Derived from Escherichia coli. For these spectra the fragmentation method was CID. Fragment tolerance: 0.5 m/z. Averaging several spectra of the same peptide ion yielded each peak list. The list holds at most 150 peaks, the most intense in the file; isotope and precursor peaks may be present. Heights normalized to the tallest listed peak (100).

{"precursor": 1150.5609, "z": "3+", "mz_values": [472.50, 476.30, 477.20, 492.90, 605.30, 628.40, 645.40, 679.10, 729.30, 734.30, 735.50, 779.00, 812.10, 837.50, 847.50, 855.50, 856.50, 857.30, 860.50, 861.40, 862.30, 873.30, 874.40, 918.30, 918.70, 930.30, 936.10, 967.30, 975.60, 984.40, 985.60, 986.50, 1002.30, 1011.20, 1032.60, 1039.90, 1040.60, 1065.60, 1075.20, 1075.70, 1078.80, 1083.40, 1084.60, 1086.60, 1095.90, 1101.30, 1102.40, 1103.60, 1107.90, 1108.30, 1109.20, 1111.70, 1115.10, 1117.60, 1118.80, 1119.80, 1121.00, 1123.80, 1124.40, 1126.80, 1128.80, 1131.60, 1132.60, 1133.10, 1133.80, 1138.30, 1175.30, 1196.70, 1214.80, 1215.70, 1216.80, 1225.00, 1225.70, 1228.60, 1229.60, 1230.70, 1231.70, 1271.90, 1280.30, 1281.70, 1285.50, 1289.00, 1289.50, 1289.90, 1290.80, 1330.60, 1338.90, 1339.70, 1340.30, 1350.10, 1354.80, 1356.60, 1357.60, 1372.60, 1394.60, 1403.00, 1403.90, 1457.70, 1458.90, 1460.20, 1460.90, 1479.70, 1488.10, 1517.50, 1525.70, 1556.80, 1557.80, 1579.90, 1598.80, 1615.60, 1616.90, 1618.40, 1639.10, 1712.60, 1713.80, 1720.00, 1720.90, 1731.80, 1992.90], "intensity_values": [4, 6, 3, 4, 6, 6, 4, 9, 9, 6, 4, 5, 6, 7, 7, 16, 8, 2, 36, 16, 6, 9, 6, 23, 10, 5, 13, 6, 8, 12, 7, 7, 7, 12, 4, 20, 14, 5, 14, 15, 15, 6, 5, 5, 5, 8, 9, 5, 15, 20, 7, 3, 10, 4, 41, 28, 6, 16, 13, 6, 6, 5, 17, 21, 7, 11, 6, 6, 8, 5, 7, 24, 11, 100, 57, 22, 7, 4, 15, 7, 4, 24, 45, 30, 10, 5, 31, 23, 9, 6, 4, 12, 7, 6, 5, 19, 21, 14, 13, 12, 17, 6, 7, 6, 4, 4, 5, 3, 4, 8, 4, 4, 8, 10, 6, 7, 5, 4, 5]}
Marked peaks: 476.30 [y4]; 605.30 [y5]; 734.30 [y6]; 847.50 [y7]; 984.40 [y8]; 1131.60 [y9]; 1228.60 [y10]; 1356.60 [y11]; 679.10 [y11 2+]; 1457.70 [y12]; 729.30 [y12 2+]; 1556.80 [y13]; 1720.00 [y14]; 860.50 [y14 2+]; 918.30 [y15 2+]; 975.60 [y16 2+]; 1011.20 [y17 2+]; 1039.90 [y18 2+]; 1075.20 [y19 2+]; 1118.80 [y20 2+]; 1175.30 [y21 2+]; 1289.50 [y23 2+]; 1338.90 [y24 2+]; 1403.00 [y25 2+]; 1460.20 [y26 2+]; 1078.80 [y28 3+]; 1107.90 [y29 3+]; 873.30 [b7]; 1214.80 [b10]; 1372.60 [b12]; 1615.60 [b15]; 1992.90 [b18]; 1111.70 [b20 2+]; 1280.30 [y23-H2O 2+]; 855.50 [b7-H2O]; 856.50 [b7-H2O iso1]; 874.40 [b7 iso1]; 985.60 [y8 iso1]; 1215.70 [b10 iso1]; 1229.60 [y10 iso1]; 1357.60 [y11 iso1]; 1557.80 [y13 iso1]; 1720.90 [y14 iso1]
Candidates:
1. ESWQDKVEVLSAGADDYVTKPFHIEEVMAR | near certain
Molecular formula: C153H233N39O50S; Monoisotopic mass: 3448.6609 Da; Source protein: Transcriptional regulatory protein PhoP (phoP, P23836); Position in protein: 82-111; Organism: Escherichia coli; Order taken from the database: W3-Q4, E8-V9, V27-R30